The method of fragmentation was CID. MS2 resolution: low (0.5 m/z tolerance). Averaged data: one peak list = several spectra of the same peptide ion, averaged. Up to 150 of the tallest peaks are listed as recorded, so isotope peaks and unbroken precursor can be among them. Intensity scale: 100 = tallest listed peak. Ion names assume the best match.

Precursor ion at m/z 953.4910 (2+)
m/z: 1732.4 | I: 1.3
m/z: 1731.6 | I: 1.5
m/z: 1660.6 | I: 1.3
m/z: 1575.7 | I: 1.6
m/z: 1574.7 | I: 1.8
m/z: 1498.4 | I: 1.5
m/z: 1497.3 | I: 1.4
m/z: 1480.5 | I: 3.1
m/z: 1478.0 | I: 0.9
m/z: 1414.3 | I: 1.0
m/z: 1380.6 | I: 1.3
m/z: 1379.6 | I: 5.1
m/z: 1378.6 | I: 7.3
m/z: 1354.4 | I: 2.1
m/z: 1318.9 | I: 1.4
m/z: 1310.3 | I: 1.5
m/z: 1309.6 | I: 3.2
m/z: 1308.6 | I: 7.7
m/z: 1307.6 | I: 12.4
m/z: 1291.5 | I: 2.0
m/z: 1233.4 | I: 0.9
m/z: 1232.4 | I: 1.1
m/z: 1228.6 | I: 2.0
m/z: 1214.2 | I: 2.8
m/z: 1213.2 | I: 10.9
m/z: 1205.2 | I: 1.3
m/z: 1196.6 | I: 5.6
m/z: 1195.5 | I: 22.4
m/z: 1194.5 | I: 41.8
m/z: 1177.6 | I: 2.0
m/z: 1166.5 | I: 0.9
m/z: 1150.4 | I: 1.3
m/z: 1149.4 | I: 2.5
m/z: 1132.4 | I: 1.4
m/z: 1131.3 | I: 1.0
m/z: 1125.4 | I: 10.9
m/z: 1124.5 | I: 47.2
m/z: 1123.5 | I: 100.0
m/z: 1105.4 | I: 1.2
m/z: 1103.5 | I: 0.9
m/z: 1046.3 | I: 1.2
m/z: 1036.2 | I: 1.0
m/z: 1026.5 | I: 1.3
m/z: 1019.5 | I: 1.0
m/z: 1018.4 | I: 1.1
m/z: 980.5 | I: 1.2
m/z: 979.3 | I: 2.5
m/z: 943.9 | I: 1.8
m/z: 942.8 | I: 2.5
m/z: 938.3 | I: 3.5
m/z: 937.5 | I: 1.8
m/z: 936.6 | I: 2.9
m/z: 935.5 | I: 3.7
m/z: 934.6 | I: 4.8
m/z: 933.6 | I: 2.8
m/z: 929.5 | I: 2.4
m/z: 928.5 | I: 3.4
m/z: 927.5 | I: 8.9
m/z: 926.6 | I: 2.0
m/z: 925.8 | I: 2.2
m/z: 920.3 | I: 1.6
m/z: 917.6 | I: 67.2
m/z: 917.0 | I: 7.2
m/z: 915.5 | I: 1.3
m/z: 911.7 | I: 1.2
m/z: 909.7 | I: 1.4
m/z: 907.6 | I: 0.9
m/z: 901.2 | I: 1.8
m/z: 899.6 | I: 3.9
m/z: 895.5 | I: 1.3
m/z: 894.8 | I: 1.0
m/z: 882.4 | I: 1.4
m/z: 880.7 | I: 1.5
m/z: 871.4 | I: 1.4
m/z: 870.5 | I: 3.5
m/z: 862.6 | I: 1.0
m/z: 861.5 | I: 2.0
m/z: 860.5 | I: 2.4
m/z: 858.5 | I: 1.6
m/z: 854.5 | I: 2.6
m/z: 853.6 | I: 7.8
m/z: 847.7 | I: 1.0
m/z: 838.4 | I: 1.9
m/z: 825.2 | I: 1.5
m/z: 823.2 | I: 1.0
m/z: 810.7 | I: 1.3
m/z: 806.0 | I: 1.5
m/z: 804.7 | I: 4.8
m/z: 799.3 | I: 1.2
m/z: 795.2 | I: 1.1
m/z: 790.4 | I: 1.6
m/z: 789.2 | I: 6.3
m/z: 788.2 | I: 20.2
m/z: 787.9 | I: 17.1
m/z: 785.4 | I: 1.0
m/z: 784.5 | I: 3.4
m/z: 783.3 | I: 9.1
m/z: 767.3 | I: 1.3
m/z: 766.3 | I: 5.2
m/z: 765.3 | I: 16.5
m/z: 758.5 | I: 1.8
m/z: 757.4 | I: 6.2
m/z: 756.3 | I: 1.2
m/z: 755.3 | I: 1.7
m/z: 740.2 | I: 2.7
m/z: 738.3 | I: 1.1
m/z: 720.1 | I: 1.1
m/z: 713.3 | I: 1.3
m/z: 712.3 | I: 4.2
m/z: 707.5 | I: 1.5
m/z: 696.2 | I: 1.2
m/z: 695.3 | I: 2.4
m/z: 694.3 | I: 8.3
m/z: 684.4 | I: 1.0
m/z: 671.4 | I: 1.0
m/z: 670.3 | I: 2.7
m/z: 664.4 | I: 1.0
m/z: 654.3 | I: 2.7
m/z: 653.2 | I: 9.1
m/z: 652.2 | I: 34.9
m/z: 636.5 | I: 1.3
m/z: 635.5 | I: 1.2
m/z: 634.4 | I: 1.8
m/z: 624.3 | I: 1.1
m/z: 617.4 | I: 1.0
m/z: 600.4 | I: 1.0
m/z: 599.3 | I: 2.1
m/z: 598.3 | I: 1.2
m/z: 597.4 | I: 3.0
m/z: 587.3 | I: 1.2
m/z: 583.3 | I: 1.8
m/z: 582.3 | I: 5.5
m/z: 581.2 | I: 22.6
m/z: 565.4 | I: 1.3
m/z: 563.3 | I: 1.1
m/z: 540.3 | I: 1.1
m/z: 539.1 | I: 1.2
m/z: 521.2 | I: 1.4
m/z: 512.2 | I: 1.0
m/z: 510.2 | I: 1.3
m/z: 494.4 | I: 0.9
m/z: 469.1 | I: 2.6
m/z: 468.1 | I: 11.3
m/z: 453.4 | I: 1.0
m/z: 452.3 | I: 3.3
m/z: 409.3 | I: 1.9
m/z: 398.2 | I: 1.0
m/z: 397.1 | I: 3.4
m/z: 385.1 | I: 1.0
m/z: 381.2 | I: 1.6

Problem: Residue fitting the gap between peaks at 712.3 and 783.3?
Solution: Observed difference: 71.0. Matching residue: alanine (A). Residue mass: 71.0.

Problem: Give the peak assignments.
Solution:
m/z 757.4: y6
m/z 927.5: y8 +GL
m/z 1123.5: y10 +PV
m/z 1194.5: y11 +A
m/z 1307.6: y12 +L
m/z 1378.6: y13 +A
m/z 788.2: y15++ +PV
m/z 853.6: y16++ +M
m/z 599.3: b6
m/z 712.3: b7 +L
m/z 783.3: b8 +A
m/z 1309.6: b13
m/z 740.2: y6-NH3
m/z 581.2: b6-H2O
m/z 694.3: b7-H2O
m/z 765.3: b8-H2O
m/z 582.3: b6-H2O iso1
m/z 600.4: b6 iso1
m/z 713.3: b7 iso1
m/z 758.5: y6 iso1
m/z 766.3: b8-H2O iso1
m/z 928.5: y8 iso1
m/z 1124.5: y10 iso1
m/z 1195.5: y11 iso1
m/z 1308.6: y12 iso1
m/z 1379.6: y13 iso1

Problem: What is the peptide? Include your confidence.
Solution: LSMPVALAPVGLC(cam)GMYAR (confidence 0.99)

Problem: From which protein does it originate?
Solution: L-lactate dehydrogenase (lldD, P33232), residues 69 to 86.

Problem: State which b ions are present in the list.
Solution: b6, b7, b8 and b13.